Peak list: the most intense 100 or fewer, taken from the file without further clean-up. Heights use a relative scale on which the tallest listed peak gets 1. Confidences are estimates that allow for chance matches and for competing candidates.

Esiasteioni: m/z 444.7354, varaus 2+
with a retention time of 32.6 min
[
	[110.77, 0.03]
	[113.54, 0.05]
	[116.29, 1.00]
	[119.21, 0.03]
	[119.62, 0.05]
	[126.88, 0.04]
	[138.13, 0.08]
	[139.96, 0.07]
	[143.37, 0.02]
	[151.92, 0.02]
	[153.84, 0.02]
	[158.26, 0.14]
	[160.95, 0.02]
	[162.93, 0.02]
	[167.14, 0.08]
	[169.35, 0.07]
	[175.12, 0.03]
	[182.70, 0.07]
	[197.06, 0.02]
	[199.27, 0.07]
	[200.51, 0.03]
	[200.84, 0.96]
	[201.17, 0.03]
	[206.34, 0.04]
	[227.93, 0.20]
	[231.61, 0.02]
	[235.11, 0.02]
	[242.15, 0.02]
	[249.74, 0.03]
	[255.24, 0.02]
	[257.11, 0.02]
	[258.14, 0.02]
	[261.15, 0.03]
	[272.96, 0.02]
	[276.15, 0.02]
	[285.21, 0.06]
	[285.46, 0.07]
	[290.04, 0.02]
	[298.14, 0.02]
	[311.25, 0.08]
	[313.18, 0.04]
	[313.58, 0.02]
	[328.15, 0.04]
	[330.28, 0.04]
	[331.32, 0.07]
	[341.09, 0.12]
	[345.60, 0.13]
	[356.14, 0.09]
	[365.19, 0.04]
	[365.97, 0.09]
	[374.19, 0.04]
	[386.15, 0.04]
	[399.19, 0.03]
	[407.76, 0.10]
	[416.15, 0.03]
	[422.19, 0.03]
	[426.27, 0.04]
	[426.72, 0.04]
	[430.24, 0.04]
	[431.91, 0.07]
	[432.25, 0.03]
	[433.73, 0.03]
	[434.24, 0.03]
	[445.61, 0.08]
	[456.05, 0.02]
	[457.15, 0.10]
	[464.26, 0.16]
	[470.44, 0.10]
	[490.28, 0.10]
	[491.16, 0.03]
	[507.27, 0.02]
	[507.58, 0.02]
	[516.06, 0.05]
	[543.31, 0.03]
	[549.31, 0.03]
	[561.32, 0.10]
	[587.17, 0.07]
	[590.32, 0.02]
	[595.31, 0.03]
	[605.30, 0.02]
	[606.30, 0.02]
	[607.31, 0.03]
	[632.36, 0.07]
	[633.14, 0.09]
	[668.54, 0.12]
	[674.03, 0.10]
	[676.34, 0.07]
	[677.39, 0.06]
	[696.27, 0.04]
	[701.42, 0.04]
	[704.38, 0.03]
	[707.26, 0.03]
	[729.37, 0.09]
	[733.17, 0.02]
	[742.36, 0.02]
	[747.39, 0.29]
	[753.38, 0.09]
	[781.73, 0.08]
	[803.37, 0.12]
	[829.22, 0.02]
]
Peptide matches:
1) [+42.0106]-VDAATLEK: good
Modifications: acetylation on the N-terminus | Molecular formula: C38H65N9O15 | Calculated mass: 887.4600 Da | Mass error: -4.2 ppm | Matched intensity: 13% | Bond coverage: 6 of 7 | Measured neutral mass: 887.456 Da | Order not fixed by the main ion series: T5-L6
Fragment ions: y2 276.15, y4 490.28, y5 561.32, y6 632.36, y7 747.39, y7^2 374.19, b2 257.11, b3 328.15, b4 399.19, b7 742.36, y2-H2O 258.14, y5-H2O 543.31, y7-H2O 729.37, y7-H2O^2 365.19, b6-H2O 595.31

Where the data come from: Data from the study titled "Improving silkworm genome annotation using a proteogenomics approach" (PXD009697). The sample under study is from Bombyx mori. Proteogenomic reannotation of the silkworm genome using about 9.8 million mass spectra pooled from earlier proteomics analyses of many silkworm tissues (silk glands, gonads, head, brain, endocrine glands, hemolymph, fat body, embryo) of domestic silkworm and posterior silk gland of wild silkworm. Spectra were searched to find new genes, splice variants and corrected gene models. The proteins had been digested by trypsin. Mass spectrometer used: LTQ Orbitrap.